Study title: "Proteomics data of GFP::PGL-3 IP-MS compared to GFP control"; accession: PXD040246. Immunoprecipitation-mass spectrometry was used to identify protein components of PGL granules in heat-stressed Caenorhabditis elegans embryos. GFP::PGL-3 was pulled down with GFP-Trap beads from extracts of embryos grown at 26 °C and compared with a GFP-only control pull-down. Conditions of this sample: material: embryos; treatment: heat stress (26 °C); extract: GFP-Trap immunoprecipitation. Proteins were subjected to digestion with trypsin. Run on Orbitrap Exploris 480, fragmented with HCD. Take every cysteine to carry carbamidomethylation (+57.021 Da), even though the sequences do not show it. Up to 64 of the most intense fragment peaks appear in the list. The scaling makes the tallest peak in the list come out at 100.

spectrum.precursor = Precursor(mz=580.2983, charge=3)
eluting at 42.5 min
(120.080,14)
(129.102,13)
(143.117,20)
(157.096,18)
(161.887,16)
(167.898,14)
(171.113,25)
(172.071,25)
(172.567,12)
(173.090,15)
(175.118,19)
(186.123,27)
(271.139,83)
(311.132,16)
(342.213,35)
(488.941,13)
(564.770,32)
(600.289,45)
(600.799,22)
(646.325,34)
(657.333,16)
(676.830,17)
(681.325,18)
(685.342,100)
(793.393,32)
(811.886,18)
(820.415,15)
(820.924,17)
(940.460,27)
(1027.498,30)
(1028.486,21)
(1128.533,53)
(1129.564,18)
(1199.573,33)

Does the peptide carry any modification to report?
No modifications to list.

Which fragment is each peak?
120.080 = F immonium, 129.102 = a2, 143.117 = internal GL-CO, 157.096 = b2, 171.113 = internal GL, 172.071 = internal GN, 173.090 = internal AT, 175.118 = y1, 271.139 = b3, 564.770 = y9++, 600.289 = y10++, 646.325 = y5, 676.830 = y12-NH3++, 685.342 = y12++, 793.393 = y6, 811.886 = y15-NH3++, 820.415 = y15++, 820.924 = y15++ M+1, 940.460 = y7, 1027.498 = y8, 1128.533 = y9, 1199.573 = y10

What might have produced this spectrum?
VGNVGLATSFFNDKNR - confident, 99%

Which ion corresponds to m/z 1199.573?
The ion y10 gives the peak at m/z 1199.573; it corresponds to the last 10 residues (ATSFFNDKNR), charge 1+.

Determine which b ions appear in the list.
b2 and b3.